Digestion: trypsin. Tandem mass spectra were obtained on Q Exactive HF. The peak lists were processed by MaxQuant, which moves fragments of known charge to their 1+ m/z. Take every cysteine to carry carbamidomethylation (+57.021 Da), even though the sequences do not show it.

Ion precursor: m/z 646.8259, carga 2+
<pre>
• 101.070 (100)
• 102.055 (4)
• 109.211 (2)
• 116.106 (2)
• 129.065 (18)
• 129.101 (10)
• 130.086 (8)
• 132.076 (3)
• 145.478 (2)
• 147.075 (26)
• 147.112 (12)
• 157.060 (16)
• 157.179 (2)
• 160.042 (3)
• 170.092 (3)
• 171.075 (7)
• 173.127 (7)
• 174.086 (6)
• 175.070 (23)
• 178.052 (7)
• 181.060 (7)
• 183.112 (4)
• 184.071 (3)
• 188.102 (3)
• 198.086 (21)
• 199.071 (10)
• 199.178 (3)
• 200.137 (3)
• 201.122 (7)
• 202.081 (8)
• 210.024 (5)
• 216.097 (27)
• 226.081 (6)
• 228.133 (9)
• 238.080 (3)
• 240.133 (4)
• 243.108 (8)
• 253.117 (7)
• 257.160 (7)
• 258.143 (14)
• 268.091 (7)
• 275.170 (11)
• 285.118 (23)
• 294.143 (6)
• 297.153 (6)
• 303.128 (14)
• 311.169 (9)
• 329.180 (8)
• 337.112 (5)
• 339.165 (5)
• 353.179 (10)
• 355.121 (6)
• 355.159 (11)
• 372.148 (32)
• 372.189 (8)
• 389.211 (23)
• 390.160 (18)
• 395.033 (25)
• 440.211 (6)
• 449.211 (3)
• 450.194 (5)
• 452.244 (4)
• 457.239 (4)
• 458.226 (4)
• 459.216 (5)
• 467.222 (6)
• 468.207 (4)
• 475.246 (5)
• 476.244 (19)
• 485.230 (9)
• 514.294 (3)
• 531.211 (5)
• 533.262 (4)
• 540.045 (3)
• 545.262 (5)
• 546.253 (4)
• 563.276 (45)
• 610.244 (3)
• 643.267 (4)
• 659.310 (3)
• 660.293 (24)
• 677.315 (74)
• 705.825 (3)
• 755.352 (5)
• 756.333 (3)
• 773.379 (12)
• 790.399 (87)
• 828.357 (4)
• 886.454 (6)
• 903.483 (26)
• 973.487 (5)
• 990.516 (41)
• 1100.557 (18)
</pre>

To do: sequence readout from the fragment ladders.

The precursor's neutral mass is 1291.637 Da, given m/z 646.8259 and charge 2+.

Beginning at water plus a proton (19.018), read the y ions from the C-terminus:
y1 147.112: +128.094 = K
y2 275.170: +128.058 = Q
y3 389.211: +114.041 = N
y4 476.244: +87.033 = S
y5 563.276: +87.032 = S
y6 677.315: +114.039 = N
y7 790.399: +113.084 = L/I
y8 903.483: +113.084 = L/I
y9 990.516: +87.033 = S
Whole peptide (MH+) minus the last y ion: 302.13 = a gap that this step does not resolve

Beginning at a proton (1.007), read the b ions from the N-terminus:
b2 175.070: +174.063 = a mass that would fit S + S
b3 303.128: +128.058 = Q
b4 390.160: +87.032 = S

Putting the steps together: [174.063 Da]QSLLNSSNQK. This is not a full sequence. I and L are not distinguished.

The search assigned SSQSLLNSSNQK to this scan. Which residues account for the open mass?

SS accounts for the 174.063 gap (calc. 174.064).
Calculated mass 1291.637 Da; observed 1291.637 Da.

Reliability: 99%
Labelled peaks:
Q immonium	101.070
y7+	790.399
y6+	677.315
y5+	563.276
y9+	990.516
b4-H2O+	372.148
int. SQ	216.097
a2+	147.075
y8+	903.483
y6-NH3+	660.293
b2+	175.070
y3+	389.211
b3-H2O+	285.118
int. SQ-H2O	198.086
y4+	476.244
b4+	390.160
y10-H2O+	1100.557
b2-H2O+	157.060
b3+	303.128
y2-NH3+	258.143
y1+	147.112
y7-NH3+	773.379
y2+	275.170
y1-H2O+	129.101
int. LN	228.133
b5-H2O+	485.230
int. QSL-H2O	311.169
int. NQ	243.108
int. QSL	329.180
int. NS	202.081
y1-NH3+	130.086
y3-NH3+	372.189
y2-H2O+	257.160
int. SL	201.122
int. SL-CO	173.127
int. NS-CO	174.086
y8-NH3+	886.454
y4-NH3+	459.216
y9-NH3+	973.487
y6++	339.165
y5-H2O+	545.262
int. SL-H2O	183.112
y5-NH3+	546.253
y8++	452.244
y6-H2O+	659.310
int. LN-CO	200.137
int. NS-H2O	184.071
int. SQ-CO	188.102